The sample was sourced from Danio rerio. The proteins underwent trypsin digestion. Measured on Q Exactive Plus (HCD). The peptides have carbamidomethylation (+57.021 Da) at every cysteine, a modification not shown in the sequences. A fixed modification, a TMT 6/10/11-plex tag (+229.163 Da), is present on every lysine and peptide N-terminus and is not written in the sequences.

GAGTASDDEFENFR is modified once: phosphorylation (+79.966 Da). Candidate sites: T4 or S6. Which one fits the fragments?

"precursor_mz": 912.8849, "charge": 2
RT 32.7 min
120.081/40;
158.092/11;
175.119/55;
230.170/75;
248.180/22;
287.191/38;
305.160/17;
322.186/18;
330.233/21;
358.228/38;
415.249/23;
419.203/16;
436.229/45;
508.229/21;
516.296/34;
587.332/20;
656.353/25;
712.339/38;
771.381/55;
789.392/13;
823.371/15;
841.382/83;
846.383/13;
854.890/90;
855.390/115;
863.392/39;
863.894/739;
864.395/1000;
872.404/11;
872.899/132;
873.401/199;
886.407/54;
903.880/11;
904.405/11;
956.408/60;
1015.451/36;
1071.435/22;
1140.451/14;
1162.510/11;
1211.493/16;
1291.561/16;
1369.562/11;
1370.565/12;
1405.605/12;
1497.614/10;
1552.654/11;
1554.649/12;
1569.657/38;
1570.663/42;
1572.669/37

On the basis of b4 at 516.296 and b5 at 587.332, the site that fits is S6, not T4. S6 is the modified position, so the peptide reads GAGTAS(ph)DDEFENFR.

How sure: 99%
Labelled peaks:
F immonium 120.08
y1-NH3 158.09
y1 175.12
cleaved tag 230.17
b1 287.19
y2-NH3 305.16
y2 322.19
a2 330.23
b2 358.23
b3 415.25
y3-NH3 419.20
y3 436.23
b4 516.30
b5 587.33
b6-H3PO4 656.35
y5 712.34
b7-H3PO4 771.38
y6-H2O 823.37
y6 841.38
parent-H3PO4²⁺ 863.89
parent-H3PO4²⁺ 13C 864.40
b8-H3PO4 886.41
parent-H2O²⁺ 903.88
y7 956.41
b9-H3PO4 1015.45
y8 1071.44
y9-H3PO4 1140.45
b10-H3PO4 1162.51
y10-H3PO4 1211.49
b11-H3PO4 1291.56
y12-H3PO4 1369.56
y12-H3PO4 13C 1370.57
b12-H3PO4 1405.61